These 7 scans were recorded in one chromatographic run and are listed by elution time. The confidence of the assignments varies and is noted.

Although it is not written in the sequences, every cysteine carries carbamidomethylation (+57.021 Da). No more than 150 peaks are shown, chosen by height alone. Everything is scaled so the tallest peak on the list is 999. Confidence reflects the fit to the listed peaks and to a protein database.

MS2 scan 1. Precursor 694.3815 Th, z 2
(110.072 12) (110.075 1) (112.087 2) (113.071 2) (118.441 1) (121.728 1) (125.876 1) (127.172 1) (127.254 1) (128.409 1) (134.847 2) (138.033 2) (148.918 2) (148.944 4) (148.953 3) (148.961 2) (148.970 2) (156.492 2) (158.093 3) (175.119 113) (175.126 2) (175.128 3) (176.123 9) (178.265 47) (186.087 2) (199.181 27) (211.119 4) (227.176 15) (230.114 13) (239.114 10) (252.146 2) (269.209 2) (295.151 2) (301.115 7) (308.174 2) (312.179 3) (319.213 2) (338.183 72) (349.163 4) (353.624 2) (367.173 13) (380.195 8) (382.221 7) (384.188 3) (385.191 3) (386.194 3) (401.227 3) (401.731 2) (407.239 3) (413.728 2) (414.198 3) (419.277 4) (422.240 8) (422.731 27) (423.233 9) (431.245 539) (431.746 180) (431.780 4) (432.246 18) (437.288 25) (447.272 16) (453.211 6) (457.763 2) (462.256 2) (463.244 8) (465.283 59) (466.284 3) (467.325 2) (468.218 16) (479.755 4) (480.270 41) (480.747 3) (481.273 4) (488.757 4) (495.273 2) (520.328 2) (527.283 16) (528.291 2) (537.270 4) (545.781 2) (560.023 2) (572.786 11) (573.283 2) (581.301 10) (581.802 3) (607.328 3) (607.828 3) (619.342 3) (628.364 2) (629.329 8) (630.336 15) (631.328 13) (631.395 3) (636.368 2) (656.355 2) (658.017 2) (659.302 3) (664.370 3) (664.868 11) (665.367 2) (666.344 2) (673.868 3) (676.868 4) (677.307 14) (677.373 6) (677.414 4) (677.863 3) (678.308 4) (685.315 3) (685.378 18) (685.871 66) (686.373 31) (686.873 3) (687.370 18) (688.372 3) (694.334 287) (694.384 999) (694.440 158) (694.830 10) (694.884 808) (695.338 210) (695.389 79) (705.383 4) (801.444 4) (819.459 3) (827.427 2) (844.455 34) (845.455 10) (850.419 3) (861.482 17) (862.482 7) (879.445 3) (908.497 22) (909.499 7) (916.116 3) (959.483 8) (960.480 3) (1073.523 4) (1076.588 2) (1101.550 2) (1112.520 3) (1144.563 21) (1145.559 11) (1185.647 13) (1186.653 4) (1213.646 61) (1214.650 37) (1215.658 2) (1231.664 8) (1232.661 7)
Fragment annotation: 110.072 is immonium H; 112.087 is immonium R-NH3; 158.093 is y1-NH3; 175.119 is y1; 176.123 is y1 13C; 186.087 is internal AN; 199.181 is a2; 227.176 is b2; 295.151 is y2-NH3; 301.115 is internal AND; 312.179 is y2; 382.221 is internal PQR; 414.198 is internal IAND; 422.731 is y7-NH3++; 423.233 is y7-NH3++ 13C; 431.245 is y7++; 431.746 is y7++ 13C; 432.246 is y7++ 13C2; 462.256 is y4-H2O; 463.244 is y4-NH3; 479.755 is y8-H2O++; 480.270 is y4; 481.273 is y4 13C; 488.757 is y8++; 527.283 is b5; 528.291 is b5 13C; 537.270 is y9-NH3++; 545.781 is y9++; 572.786 is y10-NH3++; 573.283 is y10-NH3++ 13C; 581.301 is y10++; 581.802 is y10++ 13C; 607.328 is b11++; 607.828 is b11++ 13C; 619.342 is y5-NH3; 629.329 is y11-NH3++; 636.368 is y5; 685.378 is precursor-H2O++; 685.871 is precursor-NH3++; 686.373 is precursor-NH3++ 13C; 686.873 is precursor-NH3++ 13C2; 687.370 is internal PQRPAH; 688.372 is internal PQRPAH 13C; 694.384 is precursor++; 694.884 is precursor++ 13C; 695.389 is precursor++ 13C2; 844.455 is y7-NH3; 845.455 is y7-NH3 13C; 861.482 is y7; 862.482 is y7 13C; 908.497 is b8; 909.499 is b8 13C; 959.483 is y8-NH3; 960.480 is y8-NH3 13C; 1073.523 is y9-NH3; 1076.588 is b10; 1144.563 is y10-NH3; 1145.559 is y10-NH3 13C; 1185.647 is a11; 1186.653 is a11 13C; 1213.646 is b11; 1214.650 is b11 13C; 1215.658 is b11 13C2
Proposed sequence: LIANDPQRPAHR
How sure: 90%
Other candidates: n/a
Calculated monoisotopic mass: 1386.7480 Da | Share of listed intensity explained: 74%

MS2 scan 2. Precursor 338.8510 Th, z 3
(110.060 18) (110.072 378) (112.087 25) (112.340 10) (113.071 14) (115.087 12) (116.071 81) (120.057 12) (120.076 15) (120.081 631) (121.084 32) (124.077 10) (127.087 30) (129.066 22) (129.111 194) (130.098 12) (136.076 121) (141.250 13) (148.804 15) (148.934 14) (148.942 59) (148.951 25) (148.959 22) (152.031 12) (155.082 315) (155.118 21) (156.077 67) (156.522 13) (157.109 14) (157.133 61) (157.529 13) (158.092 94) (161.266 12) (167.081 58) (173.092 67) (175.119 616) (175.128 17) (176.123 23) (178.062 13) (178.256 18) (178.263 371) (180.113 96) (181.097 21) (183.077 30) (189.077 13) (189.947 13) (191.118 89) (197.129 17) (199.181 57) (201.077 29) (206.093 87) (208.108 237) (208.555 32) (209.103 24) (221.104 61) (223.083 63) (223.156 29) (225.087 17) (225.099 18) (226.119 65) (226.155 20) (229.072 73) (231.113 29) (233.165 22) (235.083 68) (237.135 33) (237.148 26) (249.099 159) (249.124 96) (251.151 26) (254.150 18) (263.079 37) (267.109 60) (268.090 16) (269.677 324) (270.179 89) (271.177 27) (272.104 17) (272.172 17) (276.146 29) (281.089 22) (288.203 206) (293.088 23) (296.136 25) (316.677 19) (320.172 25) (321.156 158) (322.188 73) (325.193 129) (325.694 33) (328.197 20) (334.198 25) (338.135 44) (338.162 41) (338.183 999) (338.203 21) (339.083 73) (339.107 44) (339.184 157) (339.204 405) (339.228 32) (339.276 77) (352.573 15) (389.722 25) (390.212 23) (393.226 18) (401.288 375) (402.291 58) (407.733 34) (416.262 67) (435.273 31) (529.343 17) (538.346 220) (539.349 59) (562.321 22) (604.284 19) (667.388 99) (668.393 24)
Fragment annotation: 110.072 is immonium H; 112.087 is immonium R-NH3; 120.081 is immonium F; 121.084 is immonium F 13C; 157.109 is y1-H2O; 158.092 is y1-NH3; 173.092 is a2; 175.119 is y1; 176.123 is y1 13C; 183.077 is b2-H2O; 223.156 is internal HL-CO; 249.099 is internal EH-H2O; 251.151 is internal HL; 267.109 is internal EH; 269.677 is y4++; 270.179 is y4++ 13C; 271.177 is y2-NH3; 288.203 is y2; 325.193 is y5-H2O++; 325.694 is y5-H2O++ 13C; 334.198 is y5++; 401.288 is y3; 402.291 is y3 13C; 407.733 is y6++; 538.346 is y4; 539.349 is y4 13C; 667.388 is y5; 668.393 is y5 13C
Proposed sequence: EAFEHLLR
How sure: 99%
Other candidates: n/a
Calculated monoisotopic mass: 1013.5294 Da | Share of listed intensity explained: 41%

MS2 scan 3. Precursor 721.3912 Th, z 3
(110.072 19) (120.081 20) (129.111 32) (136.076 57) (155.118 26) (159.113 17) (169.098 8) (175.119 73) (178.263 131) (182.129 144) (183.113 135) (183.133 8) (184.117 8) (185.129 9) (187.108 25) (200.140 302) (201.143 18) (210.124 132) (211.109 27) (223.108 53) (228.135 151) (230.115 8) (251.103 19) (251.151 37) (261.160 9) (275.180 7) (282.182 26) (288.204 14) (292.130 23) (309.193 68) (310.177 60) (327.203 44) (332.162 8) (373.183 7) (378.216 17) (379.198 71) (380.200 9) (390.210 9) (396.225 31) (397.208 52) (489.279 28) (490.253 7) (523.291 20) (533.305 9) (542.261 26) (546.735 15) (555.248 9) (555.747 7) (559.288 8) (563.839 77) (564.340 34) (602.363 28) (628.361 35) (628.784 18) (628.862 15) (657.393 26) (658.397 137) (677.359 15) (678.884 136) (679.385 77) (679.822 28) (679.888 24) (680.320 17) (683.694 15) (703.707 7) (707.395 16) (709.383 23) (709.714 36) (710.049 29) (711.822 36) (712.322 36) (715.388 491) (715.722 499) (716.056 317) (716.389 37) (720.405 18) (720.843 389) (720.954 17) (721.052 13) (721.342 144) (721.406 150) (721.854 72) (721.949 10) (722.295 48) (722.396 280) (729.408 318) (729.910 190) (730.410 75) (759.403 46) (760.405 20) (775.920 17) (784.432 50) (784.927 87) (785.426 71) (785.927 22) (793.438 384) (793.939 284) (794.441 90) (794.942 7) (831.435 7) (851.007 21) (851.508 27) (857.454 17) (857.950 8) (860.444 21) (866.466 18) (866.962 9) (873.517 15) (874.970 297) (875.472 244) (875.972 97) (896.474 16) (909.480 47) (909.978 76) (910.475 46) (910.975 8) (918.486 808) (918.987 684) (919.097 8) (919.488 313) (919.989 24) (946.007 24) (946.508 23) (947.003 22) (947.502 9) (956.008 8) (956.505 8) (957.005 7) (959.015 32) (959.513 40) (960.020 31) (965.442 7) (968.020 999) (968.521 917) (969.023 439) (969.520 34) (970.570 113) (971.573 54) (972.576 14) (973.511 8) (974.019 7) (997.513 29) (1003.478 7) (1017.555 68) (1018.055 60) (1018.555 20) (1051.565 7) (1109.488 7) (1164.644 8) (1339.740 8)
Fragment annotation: 136.076 is immonium Y; 159.113 is internal VS-CO; 169.098 is internal VS-H2O; 175.119 is y1; 187.108 is internal VS; 200.140 is a2; 201.143 is a2 13C; 210.124 is b2-H2O; 211.109 is b2-NH3; 223.108 is internal SY-CO; 228.135 is b2; 230.115 is internal QT; 251.103 is internal SY; 292.130 is internal YQ; 309.193 is b3-H2O; 310.177 is b3-NH3; 327.203 is b3; 373.183 is y3-NH3; 390.210 is y3; 396.225 is b4-H2O; 397.208 is b4-NH3; 489.279 is y4; 559.288 is b5-H2O; 563.839 is y10++; 564.340 is y10++ 13C; 602.363 is y5; 628.361 is y11++; 628.862 is y11++ 13C; 678.884 is y12++; 679.385 is y12++ 13C; 679.888 is y12++ 13C2; 715.388 is precursor-H2O+++; 715.722 is precursor-H2O+++ 13C; 716.056 is precursor-H2O+++ 13C2; 716.389 is precursor-H2O+++ 13C3; 729.408 is y13++; 729.910 is y13++ 13C; 730.410 is y13++ 13C2; 784.432 is y14-H2O++; 784.927 is y14-NH3++; 785.426 is y14-NH3++ 13C; 785.927 is y14-NH3++ 13C2; 793.438 is y14++; 793.939 is y14++ 13C; 794.441 is y14++ 13C2; 794.942 is y14++ 13C3; 873.517 is y8; 874.970 is y15++; 875.472 is y15++ 13C; 875.972 is y15++ 13C2; 909.480 is y16-H2O++; 909.978 is y16-NH3++; 910.475 is y16-NH3++ 13C; 910.975 is y16-NH3++ 13C2; 918.486 is y16++; 918.987 is y16++ 13C; 919.488 is y16++ 13C2; 919.989 is y16++ 13C3; 959.015 is y17-H2O++; 959.513 is y17-H2O++ 13C; 960.020 is y17-H2O++ 13C2; 968.020 is y17++; 968.521 is y17++ 13C; 969.023 is y17++ 13C2; 969.520 is y17++ 13C3; 970.570 is y9; 971.573 is y9 13C; 972.576 is y9 13C2; 1017.555 is y18++; 1018.055 is y18++ 13C; 1018.555 is y18++ 13C2; 1339.740 is y12-NH3
Proposed sequence: QVVSYQTTERPGTIIVNTR
How sure: 99%
Other candidates: n/a
Calculated monoisotopic mass: 2161.1491 Da | Share of listed intensity explained: 78%

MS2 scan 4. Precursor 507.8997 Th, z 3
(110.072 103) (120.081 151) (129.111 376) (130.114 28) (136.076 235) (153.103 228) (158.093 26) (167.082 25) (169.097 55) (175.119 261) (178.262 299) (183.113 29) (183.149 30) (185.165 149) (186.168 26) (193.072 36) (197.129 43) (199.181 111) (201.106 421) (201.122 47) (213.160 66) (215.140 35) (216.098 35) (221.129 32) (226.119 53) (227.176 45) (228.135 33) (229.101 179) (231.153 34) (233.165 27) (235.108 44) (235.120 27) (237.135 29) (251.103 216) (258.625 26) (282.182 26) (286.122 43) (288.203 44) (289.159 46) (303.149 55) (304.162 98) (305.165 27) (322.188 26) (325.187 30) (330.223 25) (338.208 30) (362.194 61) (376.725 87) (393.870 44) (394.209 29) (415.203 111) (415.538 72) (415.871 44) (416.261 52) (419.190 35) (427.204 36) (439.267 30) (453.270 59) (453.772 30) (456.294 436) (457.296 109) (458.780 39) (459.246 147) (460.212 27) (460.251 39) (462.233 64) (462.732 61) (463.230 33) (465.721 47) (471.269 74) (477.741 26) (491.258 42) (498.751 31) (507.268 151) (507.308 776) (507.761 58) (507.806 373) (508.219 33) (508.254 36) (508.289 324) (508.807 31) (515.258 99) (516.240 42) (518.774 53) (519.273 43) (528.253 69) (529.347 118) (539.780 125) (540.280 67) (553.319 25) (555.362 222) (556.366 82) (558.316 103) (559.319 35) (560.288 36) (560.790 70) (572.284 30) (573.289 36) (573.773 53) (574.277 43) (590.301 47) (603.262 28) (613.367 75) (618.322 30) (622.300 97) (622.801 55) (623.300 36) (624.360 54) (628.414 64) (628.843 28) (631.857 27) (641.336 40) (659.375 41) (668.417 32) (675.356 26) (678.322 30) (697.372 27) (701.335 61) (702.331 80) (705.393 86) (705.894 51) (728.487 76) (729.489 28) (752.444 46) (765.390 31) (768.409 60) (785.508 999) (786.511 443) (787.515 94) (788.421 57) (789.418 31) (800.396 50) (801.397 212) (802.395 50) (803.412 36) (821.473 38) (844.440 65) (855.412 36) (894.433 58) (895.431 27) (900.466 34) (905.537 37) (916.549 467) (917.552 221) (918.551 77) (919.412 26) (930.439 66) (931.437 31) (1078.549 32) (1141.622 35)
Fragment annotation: 110.072 is immonium H; 136.076 is immonium Y; 158.093 is y1-NH3; 175.119 is y1; 251.103 is a2; 415.203 is y11+++; 415.538 is y11+++ 13C; 415.871 is y11+++ 13C2; 427.204 is y3; 460.212 is y7++; 528.253 is y4; 573.773 is y10++; 574.277 is y10++ 13C; 590.301 is y11-CH4SO++; 622.300 is y11++; 622.801 is y11++ 13C; 623.300 is y11++ 13C2; 641.336 is y5; 855.412 is y7-CH4SO; 919.412 is y7; 930.439 is b9-CH4SO; 931.437 is b9-CH4SO 13C
Proposed sequence: DYPGAVMM(+15.99)ITHDR
How sure: 55%
Other candidates: DYPGAVM(+15.99)MITHDR [35%]

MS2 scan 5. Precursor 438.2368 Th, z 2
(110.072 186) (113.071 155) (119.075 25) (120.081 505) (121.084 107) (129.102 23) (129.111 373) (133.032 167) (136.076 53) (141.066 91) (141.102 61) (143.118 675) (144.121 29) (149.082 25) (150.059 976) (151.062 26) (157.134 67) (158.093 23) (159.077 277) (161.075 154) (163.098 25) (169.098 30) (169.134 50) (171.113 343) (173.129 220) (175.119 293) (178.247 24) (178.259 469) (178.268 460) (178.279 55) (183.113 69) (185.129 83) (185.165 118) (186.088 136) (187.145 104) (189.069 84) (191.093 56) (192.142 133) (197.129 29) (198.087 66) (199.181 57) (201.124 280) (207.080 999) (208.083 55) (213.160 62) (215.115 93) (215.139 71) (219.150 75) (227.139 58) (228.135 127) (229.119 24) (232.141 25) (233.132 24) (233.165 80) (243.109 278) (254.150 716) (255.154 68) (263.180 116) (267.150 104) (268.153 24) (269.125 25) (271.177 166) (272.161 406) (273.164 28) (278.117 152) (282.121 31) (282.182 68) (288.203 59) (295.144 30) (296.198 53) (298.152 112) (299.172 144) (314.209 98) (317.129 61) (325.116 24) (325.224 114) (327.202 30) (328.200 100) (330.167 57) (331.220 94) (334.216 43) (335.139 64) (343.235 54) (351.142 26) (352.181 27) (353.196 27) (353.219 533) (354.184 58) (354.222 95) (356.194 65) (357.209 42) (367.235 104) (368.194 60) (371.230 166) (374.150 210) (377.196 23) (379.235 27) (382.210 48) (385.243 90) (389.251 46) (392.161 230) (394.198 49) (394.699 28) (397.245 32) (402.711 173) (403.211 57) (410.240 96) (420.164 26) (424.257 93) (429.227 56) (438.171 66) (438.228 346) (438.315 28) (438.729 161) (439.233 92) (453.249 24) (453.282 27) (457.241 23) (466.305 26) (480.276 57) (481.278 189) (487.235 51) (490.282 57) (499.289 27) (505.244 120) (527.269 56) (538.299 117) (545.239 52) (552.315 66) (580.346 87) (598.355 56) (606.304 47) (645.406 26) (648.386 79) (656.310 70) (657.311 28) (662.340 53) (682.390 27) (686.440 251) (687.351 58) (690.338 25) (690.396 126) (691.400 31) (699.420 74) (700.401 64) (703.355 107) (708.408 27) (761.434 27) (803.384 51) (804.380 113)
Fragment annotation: 143.118 is a2; 144.121 is a2 13C; 150.059 is y1; 151.062 is y1 13C; 171.113 is b2; 186.088 is internal GGA; 189.069 is y2-H2O; 207.080 is y2; 208.083 is y2 13C; 228.135 is internal LGG; 243.109 is internal GGAG; 254.150 is b3-H2O; 255.154 is b3-H2O 13C; 272.161 is b3; 273.164 is b3 13C; 278.117 is y3; 296.198 is internal TVL-H2O; 299.172 is internal LGGA; 314.209 is internal TVL; 317.129 is y4-H2O; 327.202 is internal VLGG; 335.139 is y4; 343.235 is a4; 353.219 is b4-H2O; 354.222 is b4-H2O 13C; 371.230 is b4; 392.161 is y5; 466.305 is b5-H2O; 505.244 is y6; 580.346 is b7-H2O; 598.355 is b7; 687.351 is y8-H2O; 708.408 is b9-H2O
Proposed sequence: AVTVLGGAGM
How sure: 99%
Other candidates: n/a
Calculated monoisotopic mass: 874.4582 Da | Share of listed intensity explained: 40%

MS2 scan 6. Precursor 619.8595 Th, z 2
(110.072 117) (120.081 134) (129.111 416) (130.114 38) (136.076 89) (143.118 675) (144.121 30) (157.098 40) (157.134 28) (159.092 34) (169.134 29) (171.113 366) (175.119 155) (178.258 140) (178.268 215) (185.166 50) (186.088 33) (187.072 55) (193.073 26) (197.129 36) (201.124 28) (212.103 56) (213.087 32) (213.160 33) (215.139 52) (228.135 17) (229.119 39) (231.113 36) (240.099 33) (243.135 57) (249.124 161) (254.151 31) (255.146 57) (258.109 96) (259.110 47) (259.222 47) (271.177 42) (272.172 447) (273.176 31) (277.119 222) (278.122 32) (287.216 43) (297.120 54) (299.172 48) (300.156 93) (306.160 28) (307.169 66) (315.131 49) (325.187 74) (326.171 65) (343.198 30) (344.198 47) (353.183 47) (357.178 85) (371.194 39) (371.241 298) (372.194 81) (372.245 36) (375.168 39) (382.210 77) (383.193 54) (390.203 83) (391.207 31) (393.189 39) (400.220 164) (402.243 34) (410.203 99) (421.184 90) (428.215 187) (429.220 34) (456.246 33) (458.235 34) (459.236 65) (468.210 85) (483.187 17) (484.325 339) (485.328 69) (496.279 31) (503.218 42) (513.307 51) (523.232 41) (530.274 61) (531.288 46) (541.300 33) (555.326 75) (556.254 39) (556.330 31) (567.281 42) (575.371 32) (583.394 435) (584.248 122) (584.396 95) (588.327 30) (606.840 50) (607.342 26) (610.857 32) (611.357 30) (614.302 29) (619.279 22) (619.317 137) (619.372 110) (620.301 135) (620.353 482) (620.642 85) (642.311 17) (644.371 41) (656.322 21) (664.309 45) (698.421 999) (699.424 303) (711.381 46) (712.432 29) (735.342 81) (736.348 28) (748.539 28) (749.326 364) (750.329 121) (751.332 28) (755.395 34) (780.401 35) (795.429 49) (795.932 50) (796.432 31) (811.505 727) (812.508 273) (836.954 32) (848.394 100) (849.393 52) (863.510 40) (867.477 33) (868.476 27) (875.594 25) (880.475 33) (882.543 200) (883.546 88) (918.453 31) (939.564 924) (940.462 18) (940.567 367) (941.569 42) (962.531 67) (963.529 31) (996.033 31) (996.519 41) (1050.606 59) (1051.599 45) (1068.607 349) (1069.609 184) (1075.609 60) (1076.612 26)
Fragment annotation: 143.118 is a2; 144.121 is a2 13C; 169.134 is internal VP-CO; 171.113 is b2; 175.119 is y1; 185.166 is internal VI-CO; 187.072 is internal EG; 197.129 is internal VP; 201.124 is internal ID-CO; 213.160 is internal VI; 215.139 is internal LE-CO; 229.119 is internal ID; 240.099 is internal EGA-H2O; 243.135 is internal LE; 255.146 is y2-NH3; 258.109 is internal EGA; 272.172 is y2; 273.176 is y2 13C; 300.156 is b3; 357.178 is b4; 371.194 is internal LEGA; 371.241 is y3; 372.245 is y3 13C; 400.220 is a5; 410.203 is b5-H2O; 428.215 is b5; 429.220 is b5 13C; 484.325 is y4; 485.328 is y4 13C; 513.307 is a6; 541.300 is b6; 583.394 is y5; 584.396 is y5 13C; 610.857 is precursor-H2O++; 611.357 is precursor-H2O++ 13C; 656.322 is b7; 698.421 is y6; 699.424 is y6 13C; 755.395 is b8; 811.505 is y7; 812.508 is y7 13C; 882.543 is y8; 883.546 is y8 13C; 939.564 is y9; 940.567 is y9 13C; 941.569 is y9 13C2; 1050.606 is y10-H2O; 1068.607 is y10; 1069.609 is y10 13C
Proposed sequence: GLEGAIDVIVPR
How sure: 99%
Other candidates: n/a
Calculated monoisotopic mass: 1237.7030 Da | Share of listed intensity explained: 57%

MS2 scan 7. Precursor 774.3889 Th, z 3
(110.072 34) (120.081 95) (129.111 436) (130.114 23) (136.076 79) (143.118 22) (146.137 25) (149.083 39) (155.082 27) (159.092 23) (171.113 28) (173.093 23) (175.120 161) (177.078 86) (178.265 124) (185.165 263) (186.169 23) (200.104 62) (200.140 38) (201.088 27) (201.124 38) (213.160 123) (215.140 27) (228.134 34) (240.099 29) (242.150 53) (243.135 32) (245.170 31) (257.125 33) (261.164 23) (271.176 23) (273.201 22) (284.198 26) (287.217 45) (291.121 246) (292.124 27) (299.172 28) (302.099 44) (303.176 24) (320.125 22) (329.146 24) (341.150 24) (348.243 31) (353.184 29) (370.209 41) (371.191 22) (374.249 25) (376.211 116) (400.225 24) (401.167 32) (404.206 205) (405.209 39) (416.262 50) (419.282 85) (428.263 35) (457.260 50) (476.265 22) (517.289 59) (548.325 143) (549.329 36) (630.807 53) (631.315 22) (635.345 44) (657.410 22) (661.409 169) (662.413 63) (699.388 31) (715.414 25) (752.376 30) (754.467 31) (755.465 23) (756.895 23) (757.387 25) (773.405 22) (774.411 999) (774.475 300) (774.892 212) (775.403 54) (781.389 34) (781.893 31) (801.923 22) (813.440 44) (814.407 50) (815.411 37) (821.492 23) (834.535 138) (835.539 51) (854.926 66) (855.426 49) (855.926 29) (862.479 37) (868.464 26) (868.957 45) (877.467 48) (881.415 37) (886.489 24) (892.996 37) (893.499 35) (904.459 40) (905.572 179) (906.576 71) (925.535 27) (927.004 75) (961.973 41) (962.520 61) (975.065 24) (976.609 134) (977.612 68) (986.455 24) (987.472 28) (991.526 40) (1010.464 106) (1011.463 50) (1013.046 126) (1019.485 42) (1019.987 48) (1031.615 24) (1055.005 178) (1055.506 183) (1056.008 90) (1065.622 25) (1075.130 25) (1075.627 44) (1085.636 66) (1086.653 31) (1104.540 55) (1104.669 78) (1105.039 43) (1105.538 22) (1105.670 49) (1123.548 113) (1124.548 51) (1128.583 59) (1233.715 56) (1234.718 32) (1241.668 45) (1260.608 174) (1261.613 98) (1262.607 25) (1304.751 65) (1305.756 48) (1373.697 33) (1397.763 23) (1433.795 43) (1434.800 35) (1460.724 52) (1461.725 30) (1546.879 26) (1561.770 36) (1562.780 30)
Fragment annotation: 110.072 is immonium H; 120.081 is immonium F; 175.120 is y1; 185.165 is a2; 186.169 is a2 13C; 213.160 is b2; 284.198 is b3; 302.099 is internal ADD; 401.167 is internal VADD; 476.265 is y4; 630.807 is y10++; 631.315 is y10++ 13C; 752.376 is y6; 781.389 is y13++; 781.893 is y13++ 13C; 854.926 is y14++; 855.426 is y14++ 13C; 855.926 is y14++ 13C2; 881.415 is y7; 904.459 is y15++; 961.973 is y16++; 1010.464 is y8; 1011.463 is y8 13C; 1019.485 is y17++; 1019.987 is y17++ 13C; 1055.005 is y18++; 1055.506 is y18++ 13C; 1056.008 is y18++ 13C2; 1104.540 is y19++; 1105.039 is y19++ 13C; 1105.538 is y19++ 13C2; 1123.548 is y9; 1124.548 is y9 13C; 1260.608 is y10; 1261.613 is y10 13C; 1262.607 is y10 13C2; 1373.697 is y11; 1460.724 is y12; 1461.725 is y12 13C; 1561.770 is y13; 1562.780 is y13 13C
Proposed sequence: IVADDVFTSIHIEEFEVMAR
How sure: 99%
Other candidates: n/a
Calculated monoisotopic mass: 2320.1409 Da | Share of listed intensity explained: 28%
Likely also present: GAAVTAVQIDGVLHEFSSIPGVR [z=3] - 200.104 is b3; 299.172 is b4; 428.263 is y4; 715.414 is y7; 862.479 is y8; 991.526 is y9; 1128.583 is y10; 1241.668 is y11; 1397.763 is y13

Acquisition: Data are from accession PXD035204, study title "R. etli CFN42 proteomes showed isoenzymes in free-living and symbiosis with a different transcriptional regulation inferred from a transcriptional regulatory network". This one is from Rhizobium etli CFN 42. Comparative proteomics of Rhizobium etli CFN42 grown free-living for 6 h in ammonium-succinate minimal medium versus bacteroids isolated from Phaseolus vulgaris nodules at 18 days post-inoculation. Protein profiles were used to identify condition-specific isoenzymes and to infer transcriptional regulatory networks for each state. Recorded for this sample: strain: CFN42; material: free-living cells; setting: free-living culture; time: 6 h growth; medium: minimal medium with ammonium chloride and succinate. Protease: trypsin. Measured on LTQ (HCD).